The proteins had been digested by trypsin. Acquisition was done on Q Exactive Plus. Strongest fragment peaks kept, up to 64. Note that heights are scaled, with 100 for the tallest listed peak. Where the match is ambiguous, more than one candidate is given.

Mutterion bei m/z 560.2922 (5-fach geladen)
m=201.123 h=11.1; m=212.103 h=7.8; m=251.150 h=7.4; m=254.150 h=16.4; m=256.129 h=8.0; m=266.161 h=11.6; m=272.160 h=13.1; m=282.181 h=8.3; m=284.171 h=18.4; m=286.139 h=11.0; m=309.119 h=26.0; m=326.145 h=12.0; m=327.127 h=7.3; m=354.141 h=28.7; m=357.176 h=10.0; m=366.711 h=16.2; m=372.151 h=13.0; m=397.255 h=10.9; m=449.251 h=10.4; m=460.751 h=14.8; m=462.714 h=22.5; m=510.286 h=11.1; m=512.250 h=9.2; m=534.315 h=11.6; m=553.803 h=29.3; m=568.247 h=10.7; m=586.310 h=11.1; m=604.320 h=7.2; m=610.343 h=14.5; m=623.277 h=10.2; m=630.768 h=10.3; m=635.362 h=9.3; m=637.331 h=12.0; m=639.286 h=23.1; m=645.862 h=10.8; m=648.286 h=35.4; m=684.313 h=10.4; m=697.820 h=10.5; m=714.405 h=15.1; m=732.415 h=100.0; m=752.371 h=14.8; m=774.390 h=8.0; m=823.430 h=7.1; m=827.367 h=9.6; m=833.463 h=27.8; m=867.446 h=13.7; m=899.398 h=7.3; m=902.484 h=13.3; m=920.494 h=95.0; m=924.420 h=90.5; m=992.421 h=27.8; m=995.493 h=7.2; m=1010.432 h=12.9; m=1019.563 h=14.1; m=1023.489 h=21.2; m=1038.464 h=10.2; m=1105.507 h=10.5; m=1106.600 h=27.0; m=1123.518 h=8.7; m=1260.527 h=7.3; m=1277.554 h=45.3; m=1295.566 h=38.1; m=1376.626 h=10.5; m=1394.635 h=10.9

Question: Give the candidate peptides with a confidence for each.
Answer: EGANPGFHEAIGDVLALSVSTPTHLHK, probability 99%

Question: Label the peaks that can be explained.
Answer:
m/z 201.123: int. LS
m/z 212.103: int. NP
m/z 251.150: int. HL
m/z 254.150: int. ALS-18
m/z 266.161: y2-18
m/z 272.160: int. ALS
m/z 284.171: y2
m/z 286.139: int. IGD
m/z 354.141: b4-18
m/z 357.176: int. AIGD
m/z 366.711: y6^2
m/z 372.151: b4
m/z 397.255: y3
m/z 449.251: int. PTHL
m/z 460.751: y8^2
m/z 510.286: y9^2
m/z 534.315: y4
m/z 553.803: y10^2
m/z 586.310: int. PTHLH
m/z 610.343: y11^2
m/z 635.362: y5
m/z 639.286: b13-18^2
m/z 645.862: y12^2
m/z 648.286: b13^2
m/z 697.820: b14^2
m/z 714.405: y6-18
m/z 732.415: y6
m/z 833.463: y7
m/z 902.484: y8-18
m/z 920.494: y8
m/z 992.421: b10-18
m/z 1010.432: b10
m/z 1019.563: y9
m/z 1105.507: b11-18
m/z 1106.600: y10
m/z 1123.518: b11
m/z 1277.554: b13-18
m/z 1295.566: b13
m/z 1376.626: b14-18
m/z 1394.635: b14

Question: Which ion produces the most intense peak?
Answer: Identity of m/z 732.415: y6 - the last 6 residues (PTHLHK), charge 1+.